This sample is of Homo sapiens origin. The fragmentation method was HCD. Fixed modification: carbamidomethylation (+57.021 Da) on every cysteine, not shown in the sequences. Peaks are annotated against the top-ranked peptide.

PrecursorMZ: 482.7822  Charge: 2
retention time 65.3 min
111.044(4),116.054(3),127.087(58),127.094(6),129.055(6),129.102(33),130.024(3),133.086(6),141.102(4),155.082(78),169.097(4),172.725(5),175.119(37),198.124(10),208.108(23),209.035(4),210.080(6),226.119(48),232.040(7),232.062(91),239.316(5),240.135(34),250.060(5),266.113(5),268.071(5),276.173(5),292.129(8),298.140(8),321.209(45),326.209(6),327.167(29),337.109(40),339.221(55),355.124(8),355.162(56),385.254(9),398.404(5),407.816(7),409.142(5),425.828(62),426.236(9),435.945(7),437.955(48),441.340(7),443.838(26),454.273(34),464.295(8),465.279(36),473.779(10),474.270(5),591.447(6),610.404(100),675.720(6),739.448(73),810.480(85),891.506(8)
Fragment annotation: 175.119: y1 | 385.254: y3 | 610.404: y5 | 739.448: y6 | 810.480: y7 | 454.273: y8(2+) | 155.082: b2 | 226.119: b3 | 355.162: b4 | 464.295: y4-18 | 465.279: y4-17 | 208.108: b3-18 | 127.087: a2 | 198.124: a3 | 327.167: a4 | 473.779: precursor-18(2+) | 474.270: precursor-17(2+) | 141.102: internal PA-28 | 169.097: internal PA | 298.140: internal PAE | 426.236: internal PAEK
Suggested sequence: GPAEKPPLR (confidence 99%)
Formula: C43H73N13O12 | Calculated monoisotopic mass: 963.5502 Da | Error: -0.3 ppm | Bonds covered: 6 of 8 | Protein match: CapZ-interacting protein (RCSD1, Q6JBY9) | Stretches of unproven order: K5-P6, P7-L8